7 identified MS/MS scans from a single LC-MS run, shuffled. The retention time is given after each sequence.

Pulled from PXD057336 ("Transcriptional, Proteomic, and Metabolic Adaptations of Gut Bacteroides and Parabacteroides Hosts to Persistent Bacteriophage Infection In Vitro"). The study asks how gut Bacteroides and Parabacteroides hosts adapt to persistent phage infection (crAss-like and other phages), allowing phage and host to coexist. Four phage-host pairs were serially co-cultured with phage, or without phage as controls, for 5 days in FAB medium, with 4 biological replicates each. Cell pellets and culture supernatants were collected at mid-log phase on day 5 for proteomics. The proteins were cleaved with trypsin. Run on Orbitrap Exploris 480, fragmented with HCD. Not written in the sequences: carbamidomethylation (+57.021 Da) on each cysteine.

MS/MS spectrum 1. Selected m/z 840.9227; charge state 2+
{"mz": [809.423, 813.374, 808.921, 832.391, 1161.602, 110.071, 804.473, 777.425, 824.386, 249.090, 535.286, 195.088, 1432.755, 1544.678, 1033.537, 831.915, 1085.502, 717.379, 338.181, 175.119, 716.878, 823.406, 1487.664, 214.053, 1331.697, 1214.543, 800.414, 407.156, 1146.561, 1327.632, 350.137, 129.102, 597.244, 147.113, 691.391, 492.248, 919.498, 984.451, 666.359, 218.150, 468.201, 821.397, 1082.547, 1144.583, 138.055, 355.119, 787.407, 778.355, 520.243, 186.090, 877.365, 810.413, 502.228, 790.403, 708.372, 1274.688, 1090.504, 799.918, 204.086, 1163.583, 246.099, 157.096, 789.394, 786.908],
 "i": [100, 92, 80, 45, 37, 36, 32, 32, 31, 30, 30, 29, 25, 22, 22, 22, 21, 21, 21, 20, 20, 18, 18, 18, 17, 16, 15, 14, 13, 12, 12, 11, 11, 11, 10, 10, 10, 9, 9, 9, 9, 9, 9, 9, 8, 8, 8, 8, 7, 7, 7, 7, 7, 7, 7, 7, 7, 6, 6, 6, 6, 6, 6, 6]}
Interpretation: TM(+15.99)TGIQNDLRPGYAK - 99%
Ion assignments: 147.113: y1; 218.150: y2; 535.286: y5; 691.391: y6; 804.473: y7; 919.498: y8; 1033.537: y9; 1161.602: y10; 1274.688: y11; 1331.697: y12; 666.359: y12++; 1432.755: y13; 716.878: y13++; 790.403: y14++; 249.090: b2; 350.137: b3; 407.156: b4; 520.243: b5; 877.365: b8; 1146.561: b10; 129.102: y1-H2O; 1144.583: y10-NH3; 708.372: y13-NH3++; 502.228: b5-H2O; 813.374: b8-CH4SO; 492.248: a5; 808.921: parent-CH4SO++; 831.915: parent-H2O++; 717.379: y13++ iso1; 809.423: parent-CH4SO++ iso1
Probable co-eluting peptide: HGCLETYCSATGVAR, charge 2, m/z 841.37; its peaks: 175.119: y1; 195.088: b2; 355.119: b3; 468.201: b4; 597.244: b5; 821.397: y8; 984.451: y9; 1085.502: y10; 1214.543: y11; 1327.632: y12; 1487.664: y13; 1544.678: y14
Elution time: 46.9 minutes

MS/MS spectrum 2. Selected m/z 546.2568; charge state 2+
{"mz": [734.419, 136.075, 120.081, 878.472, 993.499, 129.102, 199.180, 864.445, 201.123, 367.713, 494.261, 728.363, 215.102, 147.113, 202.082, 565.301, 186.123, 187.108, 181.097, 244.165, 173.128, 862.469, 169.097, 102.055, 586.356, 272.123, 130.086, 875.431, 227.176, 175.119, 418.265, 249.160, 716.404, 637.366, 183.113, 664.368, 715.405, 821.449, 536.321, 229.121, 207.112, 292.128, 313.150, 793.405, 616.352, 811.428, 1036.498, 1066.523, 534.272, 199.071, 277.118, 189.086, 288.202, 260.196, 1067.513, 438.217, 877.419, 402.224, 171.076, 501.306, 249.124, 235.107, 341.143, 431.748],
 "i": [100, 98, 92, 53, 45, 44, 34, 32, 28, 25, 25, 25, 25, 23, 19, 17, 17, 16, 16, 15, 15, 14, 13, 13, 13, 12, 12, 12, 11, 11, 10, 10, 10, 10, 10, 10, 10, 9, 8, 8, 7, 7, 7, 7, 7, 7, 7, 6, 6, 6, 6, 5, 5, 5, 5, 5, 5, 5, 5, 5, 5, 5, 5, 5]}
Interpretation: ESFYM(+15.99)ASLK - 99%
Ion assignments: 147.113: y1; 260.196: y2; 418.265: y4; 565.301: y5; 728.363: y6; 875.431: y7; 438.217: y7++; 129.102: y1-H2O; 130.086: y1-NH3; 201.123: y4-NH3++; 664.368: y6-CH4SO; 811.428: y7-CH4SO; 199.071: b2-H2O; 102.055: a1; 189.086: a2; 120.081: immonium F; 136.075: immonium Y
Probable co-eluting peptide: VDGSPTTFLR, charge 2, m/z 546.79; its peaks: 175.119: y1; 215.102: b2; 272.123: b3; 288.202: y2; 536.321: y4; 637.366: y5; 734.419: y6; 821.449: y7; 878.472: y8; 993.499: y9
Elution time: 60.1 minutes

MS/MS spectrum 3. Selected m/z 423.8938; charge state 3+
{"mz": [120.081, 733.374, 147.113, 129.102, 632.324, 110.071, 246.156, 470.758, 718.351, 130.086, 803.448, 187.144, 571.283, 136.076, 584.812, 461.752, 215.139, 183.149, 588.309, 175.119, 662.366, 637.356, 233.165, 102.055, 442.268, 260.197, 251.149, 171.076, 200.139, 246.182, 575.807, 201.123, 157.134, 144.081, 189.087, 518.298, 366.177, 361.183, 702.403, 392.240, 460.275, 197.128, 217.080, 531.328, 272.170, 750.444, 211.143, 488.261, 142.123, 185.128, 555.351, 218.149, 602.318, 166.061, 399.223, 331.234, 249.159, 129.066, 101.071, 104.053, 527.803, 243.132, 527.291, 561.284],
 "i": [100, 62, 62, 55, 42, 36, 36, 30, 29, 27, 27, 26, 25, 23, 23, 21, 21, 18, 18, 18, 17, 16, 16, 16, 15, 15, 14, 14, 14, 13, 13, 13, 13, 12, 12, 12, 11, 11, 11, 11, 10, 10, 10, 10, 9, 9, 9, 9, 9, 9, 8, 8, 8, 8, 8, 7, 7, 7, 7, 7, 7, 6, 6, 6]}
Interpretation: TDIHTLEEAIK - 99%
Ion assignments: 147.113: y1; 260.197: y2; 331.234: y3; 460.275: y4; 702.403: y6; 803.448: y7; 470.758: y8++; 584.812: y10++; 217.080: b2; 129.102: y1-H2O; 130.086: y1-NH3; 442.268: y4-H2O; 461.752: y8-H2O++; 518.298: y9-H2O++; 575.807: y10-H2O++; 189.087: a2; 366.177: internal-DIH; 102.055: immonium E; 110.071: immonium H
Elution time: 61.3 minutes

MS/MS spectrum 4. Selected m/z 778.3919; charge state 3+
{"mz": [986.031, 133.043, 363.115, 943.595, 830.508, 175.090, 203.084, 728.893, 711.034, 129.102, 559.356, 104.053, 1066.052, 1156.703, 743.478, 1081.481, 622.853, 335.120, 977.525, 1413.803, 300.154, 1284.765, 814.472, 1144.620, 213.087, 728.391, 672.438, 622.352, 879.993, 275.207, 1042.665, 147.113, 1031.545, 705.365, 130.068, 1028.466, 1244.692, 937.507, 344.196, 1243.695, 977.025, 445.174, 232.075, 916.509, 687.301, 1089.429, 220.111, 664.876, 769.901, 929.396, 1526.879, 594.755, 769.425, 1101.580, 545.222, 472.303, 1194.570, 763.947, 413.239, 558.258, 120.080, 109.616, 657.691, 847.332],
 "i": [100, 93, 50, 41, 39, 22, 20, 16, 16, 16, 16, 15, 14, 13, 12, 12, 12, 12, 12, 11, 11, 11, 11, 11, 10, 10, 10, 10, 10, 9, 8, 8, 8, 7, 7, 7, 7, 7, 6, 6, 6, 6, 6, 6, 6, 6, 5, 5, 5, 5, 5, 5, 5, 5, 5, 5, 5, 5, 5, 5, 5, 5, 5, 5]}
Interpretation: MACPDMTLEQNVLSALGQVKK - 99%
Ion assignments: 147.113: y1; 275.207: y2; 559.356: y5; 672.438: y6; 743.478: y7; 830.508: y8; 943.595: y9; 472.303: y9++; 1042.665: y10; 1156.703: y11; 1284.765: y12; 1413.803: y13; 1526.879: y14; 763.947: y14++; 814.472: y15++; 879.993: y16++; 937.507: y17++; 986.031: y18++; 657.691: y18+++; 1066.052: y19++; 711.034: y19+++; 203.084: b2; 363.115: b3; 129.102: y1-H2O; 977.025: y18-H2O++; 977.525: y18-NH3++; 175.090: a2; 335.120: a3; 213.087: internal-PD; 232.075: internal-AC; 445.174: internal-PDMT; 558.258: internal-PDMTL; 687.301: internal-PDMTLE; 104.053: immonium M; 133.043: immonium C(cam)
Elution time: 101.8 minutes

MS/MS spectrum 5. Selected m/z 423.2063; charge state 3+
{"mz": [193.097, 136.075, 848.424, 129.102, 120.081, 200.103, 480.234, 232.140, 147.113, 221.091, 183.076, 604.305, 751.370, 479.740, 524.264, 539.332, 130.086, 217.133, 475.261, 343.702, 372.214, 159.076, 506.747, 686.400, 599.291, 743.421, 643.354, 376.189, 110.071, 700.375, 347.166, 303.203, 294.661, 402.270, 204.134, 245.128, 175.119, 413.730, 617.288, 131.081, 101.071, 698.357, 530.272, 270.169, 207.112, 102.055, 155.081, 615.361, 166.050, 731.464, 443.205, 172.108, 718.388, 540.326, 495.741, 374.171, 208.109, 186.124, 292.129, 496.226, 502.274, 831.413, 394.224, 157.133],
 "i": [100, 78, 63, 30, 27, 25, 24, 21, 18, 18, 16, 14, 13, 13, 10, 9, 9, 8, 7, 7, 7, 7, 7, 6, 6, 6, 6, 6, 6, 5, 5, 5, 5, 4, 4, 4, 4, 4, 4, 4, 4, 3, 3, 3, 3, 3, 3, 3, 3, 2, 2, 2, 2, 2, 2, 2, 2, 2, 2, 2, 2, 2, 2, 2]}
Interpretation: GYAQPFEKDGR - 99%
Ion assignments: 175.119: y1; 232.140: y2; 347.166: y3; 475.261: y4; 604.305: y5; 751.370: y6; 376.189: y6++; 848.424: y7; 524.264: y9++; 221.091: b2; 292.129: b3; 479.740: y8-H2O++; 480.234: y8-NH3++; 193.097: a2; 172.108: internal-AQ-CO; 200.103: internal-AQ; 217.133: internal-PF-CO; 245.128: internal-PF; 374.171: internal-PFE; 617.288: internal-PFEKD; 101.071: immonium Q; 102.055: immonium E; 120.081: immonium F; 136.075: immonium Y
Elution time: 40.4 minutes

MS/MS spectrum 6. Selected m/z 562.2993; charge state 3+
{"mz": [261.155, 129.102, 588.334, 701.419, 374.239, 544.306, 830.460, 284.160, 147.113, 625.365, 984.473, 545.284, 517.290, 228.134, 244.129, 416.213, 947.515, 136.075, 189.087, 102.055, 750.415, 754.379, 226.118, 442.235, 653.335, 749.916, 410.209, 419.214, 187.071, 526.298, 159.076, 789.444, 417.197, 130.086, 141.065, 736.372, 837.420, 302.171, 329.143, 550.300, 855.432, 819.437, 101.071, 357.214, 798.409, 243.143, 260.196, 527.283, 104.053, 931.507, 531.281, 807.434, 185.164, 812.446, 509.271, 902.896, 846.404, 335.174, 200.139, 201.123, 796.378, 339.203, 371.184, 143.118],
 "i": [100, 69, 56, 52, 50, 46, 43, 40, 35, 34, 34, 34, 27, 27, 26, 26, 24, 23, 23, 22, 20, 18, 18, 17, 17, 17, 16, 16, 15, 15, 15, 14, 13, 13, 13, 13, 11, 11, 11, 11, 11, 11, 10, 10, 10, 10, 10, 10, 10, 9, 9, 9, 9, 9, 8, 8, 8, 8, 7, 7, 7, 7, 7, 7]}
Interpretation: ADVRPNTTELAEQIK - 99%
Ion assignments: 147.113: y1; 260.196: y2; 588.334: y5; 701.419: y6; 830.460: y7; 931.507: y8; 749.916: y13++; 807.434: y14++; 187.071: b2; 653.335: b6; 754.379: b7; 855.432: b8; 984.473: b9; 129.102: y1-H2O; 130.086: y1-NH3; 812.446: y7-H2O; 736.372: b7-H2O; 837.420: b8-H2O; 419.214: b8-H2O++; 159.076: a2; 329.143: internal-AEQ; 101.071: immonium Q; 102.055: immonium E; 750.415: y13++ iso1
Probable co-eluting peptide: SVKPNVISAGNAVTLSK, charge 3, m/z 562.32; its peaks: 526.298: b5; 625.365: b6; 789.444: y8; 947.515: y10
Elution time: 53.2 minutes

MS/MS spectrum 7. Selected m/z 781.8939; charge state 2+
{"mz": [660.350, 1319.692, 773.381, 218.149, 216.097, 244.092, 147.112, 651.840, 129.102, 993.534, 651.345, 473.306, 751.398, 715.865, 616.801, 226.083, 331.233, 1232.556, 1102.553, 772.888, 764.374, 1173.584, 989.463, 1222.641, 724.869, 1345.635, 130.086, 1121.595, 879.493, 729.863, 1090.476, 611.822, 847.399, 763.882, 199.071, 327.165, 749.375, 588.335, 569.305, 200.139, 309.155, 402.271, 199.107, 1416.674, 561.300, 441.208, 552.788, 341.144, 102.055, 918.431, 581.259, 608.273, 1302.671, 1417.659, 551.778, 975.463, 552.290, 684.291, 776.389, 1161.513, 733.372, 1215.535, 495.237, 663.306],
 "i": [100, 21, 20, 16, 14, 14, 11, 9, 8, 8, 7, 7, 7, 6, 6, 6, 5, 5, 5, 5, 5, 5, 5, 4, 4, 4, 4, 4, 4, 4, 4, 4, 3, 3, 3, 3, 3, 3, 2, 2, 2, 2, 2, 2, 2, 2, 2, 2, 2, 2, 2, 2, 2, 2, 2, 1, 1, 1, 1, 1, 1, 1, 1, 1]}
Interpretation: NEPTQNKYDAALAK - 99%
Ion assignments: 147.112: y1; 218.149: y2; 331.233: y3; 402.271: y4; 473.306: y5; 588.335: y6; 751.398: y7; 879.493: y8; 993.534: y9; 1121.595: y10; 561.300: y10++; 1222.641: y11; 611.822: y11++; 1319.692: y12; 660.350: y12++; 724.869: y13++; 244.092: b2; 341.144: b3; 684.291: b6; 1090.476: b9; 1161.513: b10; 581.259: b10++; 1232.556: b11; 1345.635: b12; 1416.674: b13; 129.102: y1-H2O; 130.086: y1-NH3; 200.139: y2-H2O; 552.290: y10-H2O++; 552.788: y10-NH3++; 1302.671: y12-NH3; 651.345: y12-H2O++; 651.840: y12-NH3++; 715.865: y13-H2O++; 226.083: b2-H2O; 1215.535: b11-NH3; 216.097: a2; 772.888: parent-H2O++; 773.381: parent-NH3++; 199.107: internal-PT; 309.155: internal-PTQ-H2O; 327.165: internal-PTQ; 441.208: internal-PTQN; 569.305: internal-PTQNK; 102.055: immonium E
Elution time: 39.5 minutes